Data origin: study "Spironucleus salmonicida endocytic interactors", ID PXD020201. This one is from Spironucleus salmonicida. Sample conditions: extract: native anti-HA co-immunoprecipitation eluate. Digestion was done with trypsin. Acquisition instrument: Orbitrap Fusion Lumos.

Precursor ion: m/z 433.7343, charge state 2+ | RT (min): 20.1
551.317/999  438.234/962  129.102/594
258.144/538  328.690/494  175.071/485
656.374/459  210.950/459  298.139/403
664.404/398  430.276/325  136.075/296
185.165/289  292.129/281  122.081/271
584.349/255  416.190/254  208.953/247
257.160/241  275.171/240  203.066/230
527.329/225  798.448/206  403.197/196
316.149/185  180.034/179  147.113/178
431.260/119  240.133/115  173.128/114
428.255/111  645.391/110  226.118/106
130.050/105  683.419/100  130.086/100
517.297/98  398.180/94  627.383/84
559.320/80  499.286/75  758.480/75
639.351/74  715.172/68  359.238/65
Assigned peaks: [(129.102, "y1-H2O"), (130.086, "y1-NH3"), (136.075, "imm Y"), (147.113, "y1"), (175.071, "a2"), (203.066, "b2"), (257.160, "y2-H2O"), (258.144, "y2-NH3"), (275.171, "y2"), (292.129, "internal-YQ"), (298.139, "b3-H2O"), (316.149, "b3"), (438.234, "y3"), (551.317, "y4"), (664.404, "y5")]
Matches:
* DSLLYQK	80%
* DSILYQK	15%
Mass alone cannot separate the I and L versions.